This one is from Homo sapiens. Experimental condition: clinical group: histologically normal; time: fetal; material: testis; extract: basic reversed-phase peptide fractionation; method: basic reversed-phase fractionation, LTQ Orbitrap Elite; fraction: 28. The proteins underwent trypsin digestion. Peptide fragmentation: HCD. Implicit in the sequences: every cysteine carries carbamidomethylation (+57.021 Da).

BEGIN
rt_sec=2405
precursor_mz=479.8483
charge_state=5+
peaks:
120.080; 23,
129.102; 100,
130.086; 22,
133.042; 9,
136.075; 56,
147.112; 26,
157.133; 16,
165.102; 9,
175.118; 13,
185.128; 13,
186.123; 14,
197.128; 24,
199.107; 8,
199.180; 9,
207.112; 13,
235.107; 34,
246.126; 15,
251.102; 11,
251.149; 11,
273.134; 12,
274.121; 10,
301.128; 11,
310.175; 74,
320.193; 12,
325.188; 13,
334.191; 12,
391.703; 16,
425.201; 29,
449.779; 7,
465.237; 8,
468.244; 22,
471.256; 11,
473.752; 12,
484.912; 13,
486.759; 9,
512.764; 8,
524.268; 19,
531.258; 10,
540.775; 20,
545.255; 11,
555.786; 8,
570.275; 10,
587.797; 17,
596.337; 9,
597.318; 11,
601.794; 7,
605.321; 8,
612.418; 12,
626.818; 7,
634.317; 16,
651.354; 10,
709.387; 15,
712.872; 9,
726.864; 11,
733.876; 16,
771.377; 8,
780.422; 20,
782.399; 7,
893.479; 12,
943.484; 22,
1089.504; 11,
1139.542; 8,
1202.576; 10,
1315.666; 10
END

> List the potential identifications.
(pyro)-QLKDKADFCIIHYAGKVDYK
P(correct): 0.99
Not ruled out: nothing close

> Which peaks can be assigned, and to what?
147.112 [y1], 310.175 [y2], 425.201 [y3], 524.268 [y4], 709.387 [y6], 780.422 [y7], 943.484 [y8], 540.775 [y9 2+], 597.318 [y10 2+], 733.876 [y12 2+], 468.244 [b4], 596.337 [b5], 334.191 [b6 2+], 782.399 [b7], 391.703 [b7 2+], 465.237 [b8 2+], 1089.504 [b9], 545.255 [b9 2+], 1202.576 [b10], 601.794 [b10 2+], 1315.666 [b11], 726.864 [b12 2+], 484.912 [b12 3+], 129.102 [y1-H2O], 130.086 [y1-NH3], 207.112 [b2-H2O], 325.188 [b6-H2O 2+], 197.128 [a2], 186.123 [int GK], 235.107 [int YA], 246.126 [int CI-CO], 251.149 [int IH], 273.134 [int HY-CO], 274.121 [int CI], 301.128 [int HY], 120.080 [immonium F], 133.042 [immonium C(cam)], 136.075 [immonium Y]

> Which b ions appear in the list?
b4, b5, b6, b7, b8, b9, b10, b11 and b12.

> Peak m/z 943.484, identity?
m/z 943.484 = y8; the last 8 residues (YAGKVDYK), charge 1+.

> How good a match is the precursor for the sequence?
The m/z calculates to 479.8481, so the error is +0.4 ppm.

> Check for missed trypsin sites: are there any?
No cut occurred after K3, K5 and K16, so the count is 3.